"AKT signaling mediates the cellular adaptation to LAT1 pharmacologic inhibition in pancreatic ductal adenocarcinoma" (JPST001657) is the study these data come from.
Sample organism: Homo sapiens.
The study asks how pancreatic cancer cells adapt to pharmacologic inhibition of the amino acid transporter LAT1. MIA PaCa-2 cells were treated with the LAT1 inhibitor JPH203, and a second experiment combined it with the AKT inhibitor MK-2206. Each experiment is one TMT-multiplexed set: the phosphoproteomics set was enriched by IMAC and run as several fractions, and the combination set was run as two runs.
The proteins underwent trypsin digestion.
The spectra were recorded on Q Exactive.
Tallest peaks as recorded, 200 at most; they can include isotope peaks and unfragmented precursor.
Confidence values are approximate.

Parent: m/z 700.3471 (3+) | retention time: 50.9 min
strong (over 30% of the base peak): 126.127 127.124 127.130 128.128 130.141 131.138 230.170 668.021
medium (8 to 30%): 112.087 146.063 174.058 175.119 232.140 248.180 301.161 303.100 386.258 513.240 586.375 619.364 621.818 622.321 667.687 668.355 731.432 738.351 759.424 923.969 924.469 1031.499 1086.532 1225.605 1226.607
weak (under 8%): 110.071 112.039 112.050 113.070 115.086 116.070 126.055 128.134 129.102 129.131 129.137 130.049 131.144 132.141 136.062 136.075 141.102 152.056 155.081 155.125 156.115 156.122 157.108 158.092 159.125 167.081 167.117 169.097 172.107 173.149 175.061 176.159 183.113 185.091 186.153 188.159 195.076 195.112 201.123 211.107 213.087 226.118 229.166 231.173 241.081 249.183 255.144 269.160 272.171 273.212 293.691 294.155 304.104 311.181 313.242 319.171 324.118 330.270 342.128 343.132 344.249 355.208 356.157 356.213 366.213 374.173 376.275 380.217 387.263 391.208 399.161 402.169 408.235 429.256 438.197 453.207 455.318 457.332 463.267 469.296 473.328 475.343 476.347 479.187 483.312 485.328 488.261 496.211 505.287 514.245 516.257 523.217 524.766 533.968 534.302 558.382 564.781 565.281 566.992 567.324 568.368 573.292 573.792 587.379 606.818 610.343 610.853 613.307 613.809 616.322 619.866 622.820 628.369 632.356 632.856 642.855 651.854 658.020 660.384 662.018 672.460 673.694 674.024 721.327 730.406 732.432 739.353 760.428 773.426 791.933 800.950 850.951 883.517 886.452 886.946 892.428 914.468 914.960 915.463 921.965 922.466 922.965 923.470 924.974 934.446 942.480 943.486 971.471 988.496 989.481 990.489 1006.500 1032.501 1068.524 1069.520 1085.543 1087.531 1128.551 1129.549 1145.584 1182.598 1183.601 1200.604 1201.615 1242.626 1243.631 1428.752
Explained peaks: R-NH3 immonium (112.087), reporter (126.127), reporter (127.124), reporter (127.130), reporter (128.128), reporter (128.134), reporter (129.131), reporter (129.137), reporter (130.141), reporter (131.138), reporter (131.144), reporter M+1 (132.141), a(1) (146.063), y(1)-H2O (157.108), y(1)-NH3 (158.092), b(1) (174.058), b(1) M+1 (175.061), y(1) (175.119), intact tag (230.170), intact tag M+1 (231.173), y(2) (232.140), y(3)-H3PO4 (301.161), b(2) (303.100), b(2) M+1 (304.104), int(PGR) (311.181), a(3) (374.173), b(4) 2+ (380.217), b(3) (402.169), int(PPGR) (408.235), int(PQPD) (438.197), int(PPPGR) (505.287), y(5)-H3PO4 (513.240), y(5)-H3PO4 M+1 (514.245), y(10)-H3PO4 2+ (524.766), int(EVK(tmt)-H2O) (568.368), y(11)-H3PO4 2+ (573.292), y(11)-H3PO4 2+ M+1 (573.792), int(EVK(tmt)) (586.375), int(EVK(tmt)) M+1 (587.379), y(12)-H3PO4 2+ (621.818), y(12)-H3PO4 2+ M+1 (622.321), y(12)-H3PO4 2+ M+2 (622.820), b(9) 2+ (632.356), b(9) 2+ M+1 (632.856), prec-H3PO4 3+ (667.687), prec-H3PO4 3+ M+1 (668.021), prec-H3PO4 3+ M+2 (668.355), a(4) (731.432), a(4) M+1 (732.432), y(7)-H3PO4 (738.351), y(7)-H3PO4 M+1 (739.353), b(4) (759.424), b(4) M+1 (760.428), b(13) 2+ (850.951), b(14) 2+ (934.446), y(11)-H3PO4 (1145.584), y(12)-H3PO4 (1242.626), y(12)-H3PO4 M+1 (1243.631)
ID: (ac)-MEVK(tmt)PPPGRPQPDS(ph)GR, 0.99
Modifications: acetylation on the N-terminus, a TMT 6/10/11-plex tag on K4 and phosphorylation on S14
Chemical formula: C84[13C]4H145N25[15N]O29PS
Monoisotopic mass: 2098.0234 Da
Precursor error: -1.9 ppm
Bond coverage: 8 of 15
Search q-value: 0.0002
Organism: Homo sapiens
Neutral mass: 2098.019 Da